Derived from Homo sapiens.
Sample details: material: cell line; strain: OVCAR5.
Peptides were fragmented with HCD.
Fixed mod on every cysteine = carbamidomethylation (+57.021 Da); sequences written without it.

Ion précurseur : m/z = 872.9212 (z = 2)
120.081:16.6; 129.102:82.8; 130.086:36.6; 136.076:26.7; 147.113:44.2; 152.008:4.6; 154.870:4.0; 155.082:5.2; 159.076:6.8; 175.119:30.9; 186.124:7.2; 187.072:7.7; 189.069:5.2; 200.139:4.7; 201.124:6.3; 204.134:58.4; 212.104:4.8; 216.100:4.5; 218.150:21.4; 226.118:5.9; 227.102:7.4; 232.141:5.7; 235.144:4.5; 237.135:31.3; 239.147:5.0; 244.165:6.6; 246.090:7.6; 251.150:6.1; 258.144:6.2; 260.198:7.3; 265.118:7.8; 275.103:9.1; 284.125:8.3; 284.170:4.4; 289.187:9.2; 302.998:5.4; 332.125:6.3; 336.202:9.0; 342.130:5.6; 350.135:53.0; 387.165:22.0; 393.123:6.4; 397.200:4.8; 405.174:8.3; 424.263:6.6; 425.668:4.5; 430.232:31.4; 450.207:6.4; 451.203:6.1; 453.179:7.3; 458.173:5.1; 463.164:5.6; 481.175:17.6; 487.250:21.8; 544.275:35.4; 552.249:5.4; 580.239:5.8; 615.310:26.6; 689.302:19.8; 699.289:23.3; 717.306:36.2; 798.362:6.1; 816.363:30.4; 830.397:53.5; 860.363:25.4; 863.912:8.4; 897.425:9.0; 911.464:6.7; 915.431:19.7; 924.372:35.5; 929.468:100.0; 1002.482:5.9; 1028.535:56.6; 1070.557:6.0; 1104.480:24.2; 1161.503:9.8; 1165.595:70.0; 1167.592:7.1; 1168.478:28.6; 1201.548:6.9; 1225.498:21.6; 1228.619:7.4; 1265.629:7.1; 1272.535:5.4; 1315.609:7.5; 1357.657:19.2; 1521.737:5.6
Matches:
- EYGMVHVVSQAGGPEGK | very high, 99%
Modified residues: none; Molecular formula: C75H117N21O25S; Theoretical neutral mass: 1743.8250 Da; Precursor error: +1.6 ppm; Protein: Signal peptide peptidase-like 2B (SPPL2B, Q8TCT7); Protein positions: 26-42
Identified fragments: {"929.468": "y10", "129.102": "y1-H2O", "1165.595": "y12", "204.134": "y2", "1028.535": "y11", "830.397": "y9", "350.135": "b3", "147.113": "y1", "130.086": "y1-NH3", "717.306": "b6", "544.275": "y6", "430.232": "y4", "237.135": "int. VH", "816.363": "b7", "136.076": "Imm-Y", "615.310": "y7", "699.289": "b6-H2O", "487.250": "y5", "689.302": "a6", "915.431": "b8", "481.175": "b4", "275.103": "b2-H2O", "897.425": "b8-H2O", "336.202": "int. VHV", "863.912": "precursor-H2O^2", "284.125": "int. GPE", "265.118": "a2", "187.072": "int. EG", "1315.609": "b13", "227.102": "int. PE", "453.179": "a4", "186.124": "y2-H2O", "159.076": "int. EG-CO", "911.464": "y10-H2O", "332.125": "b3-H2O", "798.362": "b7-H2O", "451.203": "int. YGMV", "1002.482": "b9", "580.239": "b5", "463.164": "b4-H2O", "552.249": "a5", "189.069": "int. GM", "155.082": "int. GP", "212.104": "int. GGP", "216.100": "int. SQ"}